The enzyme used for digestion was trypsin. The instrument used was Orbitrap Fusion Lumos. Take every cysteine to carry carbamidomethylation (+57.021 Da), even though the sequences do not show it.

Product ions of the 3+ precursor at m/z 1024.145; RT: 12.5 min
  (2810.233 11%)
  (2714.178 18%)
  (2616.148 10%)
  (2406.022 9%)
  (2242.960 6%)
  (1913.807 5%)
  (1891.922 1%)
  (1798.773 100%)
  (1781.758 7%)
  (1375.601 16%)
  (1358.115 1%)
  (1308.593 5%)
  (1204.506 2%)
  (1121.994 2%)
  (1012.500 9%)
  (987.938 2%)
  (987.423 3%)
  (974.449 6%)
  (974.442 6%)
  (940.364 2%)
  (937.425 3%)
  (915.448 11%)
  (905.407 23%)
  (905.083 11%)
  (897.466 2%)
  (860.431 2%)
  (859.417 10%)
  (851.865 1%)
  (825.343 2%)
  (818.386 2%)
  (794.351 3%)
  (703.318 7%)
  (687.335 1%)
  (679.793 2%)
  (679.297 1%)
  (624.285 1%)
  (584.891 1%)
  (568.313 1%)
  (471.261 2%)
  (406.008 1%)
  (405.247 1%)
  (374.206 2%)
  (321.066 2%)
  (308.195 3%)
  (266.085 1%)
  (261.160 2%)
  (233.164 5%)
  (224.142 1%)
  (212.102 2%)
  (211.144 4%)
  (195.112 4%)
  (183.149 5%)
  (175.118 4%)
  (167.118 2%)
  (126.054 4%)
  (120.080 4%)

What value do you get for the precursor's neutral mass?
By the relation M = (m/z − 1.00728) × 3, M is 3069.413 Da.

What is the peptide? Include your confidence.
FLPPPLYSEIDPNPDQSADDRPSCPSR, probability 0.99

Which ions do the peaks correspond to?
1798.773 is y16, 1375.601 is y12, 2810.233 is y25, 859.417 is y7, 2616.148 is y23, 2406.022 is y21, 1781.758 is y16-NH3, 703.318 is y6, 2242.960 is y20, 974.449 is y8, 1308.593 is y23^2, 1913.807 is y17, 183.149 is int LP-CO, 233.164 is a2, 175.118 is y1, 195.112 is int PP, 120.080 is imm(F), 211.144 is int LP, 937.425 is y25^3, 794.351 is y14^2, 308.195 is int LPP, 1121.994 is y20^2, 167.118 is int PP-CO, 374.206 is int PLY, 679.793 is y12-NH3^2, 261.160 is b2, 471.261 is int PPLY, 212.102 is int PN, 405.247 is int LPPP, 687.335 is int PPLYSE, 679.297 is y12-H2O^2, 624.285 is y11^2, 568.313 is int PPPLY